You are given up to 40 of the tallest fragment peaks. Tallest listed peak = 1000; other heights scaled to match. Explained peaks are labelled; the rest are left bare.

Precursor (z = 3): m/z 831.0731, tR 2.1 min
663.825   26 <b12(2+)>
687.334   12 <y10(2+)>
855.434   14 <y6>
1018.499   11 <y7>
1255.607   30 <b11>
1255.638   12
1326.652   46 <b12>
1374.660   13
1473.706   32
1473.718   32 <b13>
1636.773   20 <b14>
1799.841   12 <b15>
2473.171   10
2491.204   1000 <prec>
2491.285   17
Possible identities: {"TGELIFREGDHAFYYFQIER": 0.90}
Molecular formula: C116H163N29O33; Precursor mass error: +0.3 ppm; Share of listed intensity explained: 94%; Cleavages seen: 6 of 19

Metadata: Derived from Chryseobacterium nematophagum. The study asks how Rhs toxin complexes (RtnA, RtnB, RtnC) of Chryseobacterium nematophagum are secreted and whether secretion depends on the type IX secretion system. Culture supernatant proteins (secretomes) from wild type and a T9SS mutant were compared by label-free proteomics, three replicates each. Conditions of this sample: material: culture supernatant (secreted proteins); time: overnight culture; extract: TCA precipitation. Digestion protease: trypsin. Instrument = timsTOF HT.